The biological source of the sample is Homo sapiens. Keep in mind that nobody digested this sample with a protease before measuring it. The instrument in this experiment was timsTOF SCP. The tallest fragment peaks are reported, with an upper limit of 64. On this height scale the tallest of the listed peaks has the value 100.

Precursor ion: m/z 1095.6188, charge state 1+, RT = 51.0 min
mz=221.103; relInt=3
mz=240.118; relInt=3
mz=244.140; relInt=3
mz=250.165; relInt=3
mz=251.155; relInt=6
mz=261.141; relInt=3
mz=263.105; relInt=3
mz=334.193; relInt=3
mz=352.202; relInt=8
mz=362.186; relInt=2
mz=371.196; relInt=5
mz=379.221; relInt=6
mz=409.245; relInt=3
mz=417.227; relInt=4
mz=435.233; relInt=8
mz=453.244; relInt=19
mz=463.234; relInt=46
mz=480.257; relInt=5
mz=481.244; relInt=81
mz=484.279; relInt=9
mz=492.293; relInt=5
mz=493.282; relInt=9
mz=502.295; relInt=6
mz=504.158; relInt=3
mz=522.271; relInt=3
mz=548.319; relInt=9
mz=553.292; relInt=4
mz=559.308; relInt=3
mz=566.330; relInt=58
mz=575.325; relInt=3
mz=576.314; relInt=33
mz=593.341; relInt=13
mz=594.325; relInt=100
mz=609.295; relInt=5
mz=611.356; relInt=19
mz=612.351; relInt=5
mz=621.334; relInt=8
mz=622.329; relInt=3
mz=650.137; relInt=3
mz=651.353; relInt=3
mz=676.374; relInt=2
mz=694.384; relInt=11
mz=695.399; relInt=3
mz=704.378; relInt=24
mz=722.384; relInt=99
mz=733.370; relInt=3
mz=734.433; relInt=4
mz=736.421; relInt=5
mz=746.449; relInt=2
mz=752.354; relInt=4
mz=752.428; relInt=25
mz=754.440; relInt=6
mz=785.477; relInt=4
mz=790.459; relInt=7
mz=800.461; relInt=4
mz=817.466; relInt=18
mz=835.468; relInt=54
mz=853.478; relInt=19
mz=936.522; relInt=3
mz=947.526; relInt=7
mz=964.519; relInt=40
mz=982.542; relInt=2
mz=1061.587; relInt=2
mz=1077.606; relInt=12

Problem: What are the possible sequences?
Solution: EITHLQLEI
Probability: 99%
Not ruled out: none

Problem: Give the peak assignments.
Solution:
  251.16 HL internal
  261.14 y2+
  334.19 ITH-H2O internal
  352.20 ITH internal
  371.20 QLE internal
  453.24 a4+
  463.23 b4-H2O+
  480.26 THLQ internal
  481.24 b4+
  484.28 y4-H2O+
  492.29 HLQL internal
  502.30 y4+
  566.33 a5+
  576.31 b5-H2O+
  594.33 b5+
  694.38 a6+
  695.40 a6+ isotope
  704.38 b6-H2O+
  722.38 b6+
  734.43 y6-H2O+
  752.43 y6+
  817.47 b7-H2O+
  835.47 b7+
  853.48 y7+
  936.52 a8+
  964.52 b8+
  1077.61 parent-H2O+